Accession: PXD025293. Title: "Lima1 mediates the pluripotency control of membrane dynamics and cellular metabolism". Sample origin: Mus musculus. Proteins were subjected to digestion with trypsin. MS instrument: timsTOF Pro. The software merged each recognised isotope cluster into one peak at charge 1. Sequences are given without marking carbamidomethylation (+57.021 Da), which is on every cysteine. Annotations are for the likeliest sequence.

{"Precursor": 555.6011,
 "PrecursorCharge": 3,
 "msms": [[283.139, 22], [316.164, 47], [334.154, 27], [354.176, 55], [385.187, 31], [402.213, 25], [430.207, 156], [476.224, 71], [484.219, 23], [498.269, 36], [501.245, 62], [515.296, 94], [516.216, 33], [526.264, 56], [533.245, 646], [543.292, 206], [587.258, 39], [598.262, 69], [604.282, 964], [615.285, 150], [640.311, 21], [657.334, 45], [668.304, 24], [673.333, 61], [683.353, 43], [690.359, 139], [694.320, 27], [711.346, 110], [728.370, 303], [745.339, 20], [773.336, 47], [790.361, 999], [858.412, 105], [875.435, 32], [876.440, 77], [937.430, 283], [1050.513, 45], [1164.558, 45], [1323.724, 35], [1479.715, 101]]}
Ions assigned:
476.224: y3 +WDR
533.245: y4 +G
604.282: y5 +A
790.361: y6 +W
937.430: y7 +F
1050.513: y8 +L
1164.558: y9 +N
1479.715: y12 +PAF
283.139: b3 +ANP
354.176: b4 +A
501.245: b5 +F
615.285: b6 +N
728.370: b7 +L
875.435: b8 +F
516.216: y4-NH3
587.258: y5-NH3
773.336: y6-NH3
484.219: b5-NH3
598.262: b6-NH3
711.346: b7-NH3
858.412: b8-NH3
316.164: internal-PAF
334.154: internal-FW
430.207: internal-NPAF
543.292: internal-PAFNL
690.359: internal-PAFNLF
Sequences that fit:
- ANPAFNLFWAGWDR - almost certain
Modified residues: none
Chemical formula: C80H105N21O19
Calculated monoisotopic mass: 1663.7896 Da
Error: -4.9 ppm
Cleavages seen: 10 of 13
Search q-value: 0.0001
Termini: one end was not made by the enzyme